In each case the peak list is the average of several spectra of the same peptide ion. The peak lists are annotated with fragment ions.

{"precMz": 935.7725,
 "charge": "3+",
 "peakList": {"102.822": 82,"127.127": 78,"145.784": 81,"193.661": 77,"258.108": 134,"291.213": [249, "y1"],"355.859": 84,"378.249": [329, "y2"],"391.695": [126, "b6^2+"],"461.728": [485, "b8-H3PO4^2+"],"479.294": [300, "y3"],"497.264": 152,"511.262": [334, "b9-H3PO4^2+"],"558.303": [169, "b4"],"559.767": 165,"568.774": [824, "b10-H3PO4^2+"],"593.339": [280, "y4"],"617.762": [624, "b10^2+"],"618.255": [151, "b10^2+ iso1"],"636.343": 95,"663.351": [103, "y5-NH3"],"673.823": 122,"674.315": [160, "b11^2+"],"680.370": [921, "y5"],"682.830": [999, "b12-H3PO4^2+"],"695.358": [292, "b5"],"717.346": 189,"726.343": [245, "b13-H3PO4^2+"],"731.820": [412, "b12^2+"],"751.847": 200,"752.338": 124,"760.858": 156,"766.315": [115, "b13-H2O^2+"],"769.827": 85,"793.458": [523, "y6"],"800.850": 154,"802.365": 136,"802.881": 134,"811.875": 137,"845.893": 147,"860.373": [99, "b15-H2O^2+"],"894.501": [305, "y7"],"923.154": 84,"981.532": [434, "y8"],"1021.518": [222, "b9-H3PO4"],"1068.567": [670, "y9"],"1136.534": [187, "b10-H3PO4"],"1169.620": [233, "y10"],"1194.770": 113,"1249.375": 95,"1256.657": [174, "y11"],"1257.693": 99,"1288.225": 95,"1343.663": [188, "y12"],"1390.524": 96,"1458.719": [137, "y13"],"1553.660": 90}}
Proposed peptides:
1. [+144.1021]-GLQDHSAS[+79.9663]VDLDSSTSSTLSNTSK[+144.1021] [medium, 70%]
2. [+144.1021]-GLQDHS[+79.9663]ASVDLDSSTSSTLSNTSK[+144.1021] [very low, 25%]
These differ only in where the modification sits.
Species: Mus musculus

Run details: The origin of the sample is Mus musculus. Ion dissociation was performed by HCD.